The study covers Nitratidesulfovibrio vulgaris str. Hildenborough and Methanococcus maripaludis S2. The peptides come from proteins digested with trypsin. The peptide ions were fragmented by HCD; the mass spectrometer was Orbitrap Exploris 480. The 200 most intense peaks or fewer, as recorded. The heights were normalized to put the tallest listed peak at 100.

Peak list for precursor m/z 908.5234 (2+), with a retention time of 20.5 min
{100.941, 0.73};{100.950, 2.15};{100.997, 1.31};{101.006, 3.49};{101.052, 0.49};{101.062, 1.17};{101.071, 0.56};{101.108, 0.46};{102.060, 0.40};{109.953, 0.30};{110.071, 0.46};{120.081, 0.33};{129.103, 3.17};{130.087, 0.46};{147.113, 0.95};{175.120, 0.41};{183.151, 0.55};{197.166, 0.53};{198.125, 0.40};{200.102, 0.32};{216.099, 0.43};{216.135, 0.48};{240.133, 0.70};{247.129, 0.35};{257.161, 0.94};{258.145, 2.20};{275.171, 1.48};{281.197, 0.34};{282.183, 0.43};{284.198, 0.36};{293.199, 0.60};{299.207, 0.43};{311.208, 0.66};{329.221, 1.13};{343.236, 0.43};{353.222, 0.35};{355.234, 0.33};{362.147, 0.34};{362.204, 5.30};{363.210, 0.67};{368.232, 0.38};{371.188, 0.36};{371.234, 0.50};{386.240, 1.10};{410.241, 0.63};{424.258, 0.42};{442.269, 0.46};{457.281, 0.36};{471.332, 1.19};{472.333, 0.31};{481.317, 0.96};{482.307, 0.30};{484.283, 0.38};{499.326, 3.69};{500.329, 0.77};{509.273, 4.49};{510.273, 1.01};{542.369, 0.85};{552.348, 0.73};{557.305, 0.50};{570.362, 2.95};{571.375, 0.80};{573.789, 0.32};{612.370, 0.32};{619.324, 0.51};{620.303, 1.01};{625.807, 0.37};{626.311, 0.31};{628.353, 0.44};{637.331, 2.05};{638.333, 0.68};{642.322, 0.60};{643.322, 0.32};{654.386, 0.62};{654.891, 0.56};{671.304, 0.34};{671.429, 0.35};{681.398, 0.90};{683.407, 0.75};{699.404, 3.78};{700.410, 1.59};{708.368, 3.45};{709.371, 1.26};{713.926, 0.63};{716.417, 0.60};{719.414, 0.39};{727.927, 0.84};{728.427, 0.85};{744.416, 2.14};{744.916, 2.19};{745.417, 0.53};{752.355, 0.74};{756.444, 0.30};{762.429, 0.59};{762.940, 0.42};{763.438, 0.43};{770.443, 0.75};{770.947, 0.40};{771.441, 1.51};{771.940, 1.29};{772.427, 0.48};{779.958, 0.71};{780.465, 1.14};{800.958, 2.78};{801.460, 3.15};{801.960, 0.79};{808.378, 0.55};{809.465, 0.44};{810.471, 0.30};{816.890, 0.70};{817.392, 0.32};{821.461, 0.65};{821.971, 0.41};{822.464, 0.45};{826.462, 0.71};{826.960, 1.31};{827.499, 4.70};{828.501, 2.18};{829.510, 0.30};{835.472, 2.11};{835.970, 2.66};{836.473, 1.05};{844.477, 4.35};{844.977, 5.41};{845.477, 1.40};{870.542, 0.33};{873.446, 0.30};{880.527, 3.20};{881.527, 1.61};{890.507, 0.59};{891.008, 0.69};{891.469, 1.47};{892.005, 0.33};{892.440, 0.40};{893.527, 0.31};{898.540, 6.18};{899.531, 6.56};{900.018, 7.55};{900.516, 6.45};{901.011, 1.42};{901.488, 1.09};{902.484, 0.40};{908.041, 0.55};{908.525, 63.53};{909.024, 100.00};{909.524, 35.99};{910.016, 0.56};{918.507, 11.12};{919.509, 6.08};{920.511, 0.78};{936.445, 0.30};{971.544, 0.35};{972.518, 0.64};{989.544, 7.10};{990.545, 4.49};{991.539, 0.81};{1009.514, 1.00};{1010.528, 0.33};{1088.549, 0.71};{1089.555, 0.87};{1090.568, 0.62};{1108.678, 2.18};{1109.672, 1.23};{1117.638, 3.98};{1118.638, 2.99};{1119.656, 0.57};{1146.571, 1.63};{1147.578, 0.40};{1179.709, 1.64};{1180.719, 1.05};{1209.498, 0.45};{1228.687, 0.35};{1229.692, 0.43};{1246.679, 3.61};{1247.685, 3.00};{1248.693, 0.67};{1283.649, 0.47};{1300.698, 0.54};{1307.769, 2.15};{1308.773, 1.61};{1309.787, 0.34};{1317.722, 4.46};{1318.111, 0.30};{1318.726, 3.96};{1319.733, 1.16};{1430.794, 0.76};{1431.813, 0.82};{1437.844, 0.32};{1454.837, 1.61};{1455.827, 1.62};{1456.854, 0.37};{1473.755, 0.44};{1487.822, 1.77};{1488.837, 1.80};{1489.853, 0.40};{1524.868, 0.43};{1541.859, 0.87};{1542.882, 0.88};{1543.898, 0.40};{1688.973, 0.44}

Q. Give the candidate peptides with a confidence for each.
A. KSIGLAEKAPIAQFSQK (99%)

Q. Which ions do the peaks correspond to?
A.
| m/z | ion |
|---|---|
| 101.071 | Q immonium |
| 101.108 | a1+ |
| 120.081 | F immonium |
| 129.103 | y1-H2O+ |
| 130.087 | y1-NH3+ |
| 147.113 | y1+ |
| 198.125 | b2-H2O+ |
| 200.102 | AQ internal |
| 216.099 | SQ internal |
| 216.135 | b2+ |
| 257.161 | y2-H2O+ |
| 258.145 | y2-NH3+ |
| 275.171 | y2+ |
| 282.183 | API internal |
| 284.198 | IGL internal |
| 311.208 | b3-H2O+ |
| 329.221 | b3+ |
| 353.222 | APIA internal |
| 355.234 | IGLA internal |
| 362.204 | y3+ |
| 363.210 | y3+ iso1 |
| 368.232 | b4-H2O+ |
| 386.240 | b4+ |
| 410.241 | PIAQ internal |
| 442.269 | LAEK internal |
| 471.332 | a5+ |
| 472.333 | a5+ iso1 |
| 481.317 | b5-H2O+ |
| 499.326 | b5+ |
| 500.329 | b5+ iso1 |
| 509.273 | y4+ |
| 510.273 | y4+ iso1 |
| 542.369 | a6+ |
| 552.348 | b6-H2O+ |
| 557.305 | PIAQF internal |
| 570.362 | b6+ |
| 619.324 | y5-H2O+ |
| 620.303 | y5-NH3+ |
| 637.331 | y5+ |
| 638.333 | y5+ iso1 |
| 654.386 | b13++ |
| 654.891 | b13++ iso1 |
| 681.398 | b7-H2O+ |
| 699.404 | b7+ |
| 700.410 | b7+ iso1 |
| 708.368 | y6+ |
| 709.371 | y6+ iso1 |
| 719.414 | b14-NH3++ |
| 727.927 | b14++ |
| 728.427 | b14++ iso1 |
| 744.416 | y14++ |
| 744.916 | y14++ iso1 |
| 745.417 | y14++ iso2 |
| 762.429 | b15-H2O++ |
| 771.441 | b15++ |
| 771.940 | b15++ iso1 |
| 800.958 | y15++ |
| 801.460 | y15++ iso1 |
| 801.960 | y15++ iso2 |
| 821.461 | y7+ |
| 822.464 | y7+ iso1 |
| 826.462 | b16-H2O++ |
| 826.960 | b16-NH3++ |
| 827.499 | b8+ |
| 828.501 | b8+ iso1 |
| 829.510 | b8+ iso2 |
| 835.472 | b16++ |
| 835.970 | b16++ iso1 |
| 836.473 | b16++ iso2 |
| 844.477 | y16++ |
| 844.977 | y16++ iso1 |
| 845.477 | y16++ iso2 |
| 870.542 | a9+ |
| 880.527 | b9-H2O+ |
| 881.527 | b9-H2O+ iso1 |
| 898.540 | b9+ |
| 900.018 | p-NH3++ |
| 900.516 | p-NH3++ iso1 |
| 901.011 | p-NH3++ iso2 |
| 901.488 | y8-NH3+ |
| 902.484 | y8-NH3+ iso1 |
| 908.525 | p++ |
| 909.024 | p++ iso1 |
| 909.524 | p++ iso2 |
| 918.507 | y8+ |
| 919.509 | y8+ iso1 |
| 920.511 | y8+ iso2 |
| 972.518 | y9-NH3+ |
| 989.544 | y9+ |
| 990.545 | y9+ iso1 |
| 991.539 | y9+ iso2 |
| 1108.678 | b11+ |
| 1109.672 | b11+ iso1 |
| 1117.638 | y10+ |
| 1118.638 | y10+ iso1 |
| 1179.709 | b12+ |
| 1180.719 | b12+ iso1 |
| 1246.679 | y11+ |
| 1247.685 | y11+ iso1 |
| 1248.693 | y11+ iso2 |
| 1300.698 | y12-NH3+ |
| 1307.769 | b13+ |
| 1308.773 | b13+ iso1 |
| 1309.787 | b13+ iso2 |
| 1317.722 | y12+ |
| 1318.726 | y12+ iso1 |
| 1319.733 | y12+ iso2 |
| 1430.794 | y13+ |
| 1454.837 | b14+ |
| 1487.822 | y14+ |
| 1488.837 | y14+ iso1 |
| 1489.853 | y14+ iso2 |
| 1541.859 | b15+ |

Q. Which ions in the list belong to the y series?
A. y1, y2, y3, y4, y5, y6, y7, y8, y9, y10, y11, y12, y13, y14, y15 and y16.